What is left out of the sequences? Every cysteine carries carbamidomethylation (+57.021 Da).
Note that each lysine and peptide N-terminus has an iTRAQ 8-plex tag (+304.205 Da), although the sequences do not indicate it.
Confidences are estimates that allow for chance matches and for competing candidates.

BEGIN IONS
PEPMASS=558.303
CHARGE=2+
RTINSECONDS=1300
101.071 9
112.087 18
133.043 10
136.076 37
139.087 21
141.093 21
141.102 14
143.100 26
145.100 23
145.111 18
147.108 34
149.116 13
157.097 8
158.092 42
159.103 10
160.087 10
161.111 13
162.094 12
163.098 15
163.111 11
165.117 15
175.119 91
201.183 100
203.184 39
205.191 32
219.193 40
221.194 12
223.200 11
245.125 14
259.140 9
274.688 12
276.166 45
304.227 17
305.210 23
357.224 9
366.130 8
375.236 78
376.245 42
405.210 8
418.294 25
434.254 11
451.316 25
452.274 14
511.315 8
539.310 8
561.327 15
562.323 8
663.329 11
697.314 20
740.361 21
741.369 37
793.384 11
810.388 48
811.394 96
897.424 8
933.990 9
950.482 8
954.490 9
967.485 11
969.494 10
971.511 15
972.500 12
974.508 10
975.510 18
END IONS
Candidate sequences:
#1 AYSDLSR (70%)
#2 another sequence or form (30%)
Peak assignments: y1 (175.119), y3 (375.236), y6 (740.361), b1 (376.245), b2 (539.310), b4 (741.369), y1-NH3 (158.092), y2-NH3 (245.125), y3-H2O (357.224), a2 (511.315), internal-YSD (366.130), immonium R-NH3 (112.087), immonium Y (136.076), intact tag (305.210)

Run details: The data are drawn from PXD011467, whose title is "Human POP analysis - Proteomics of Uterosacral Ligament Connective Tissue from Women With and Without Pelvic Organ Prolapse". This one is from Homo sapiens. The study looks for proteins that differ in uterosacral ligament connective tissue between women with pelvic organ prolapse and control women. Tissue from four prolapse patients and four controls was labelled with iTRAQ, and the labelled samples were pooled and analysed together; candidates were checked by western blot. Experimental condition: material: uterosacral ligament connective tissue. Peptides were generated by digestion with trypsin. The measurements were made on Q Exactive.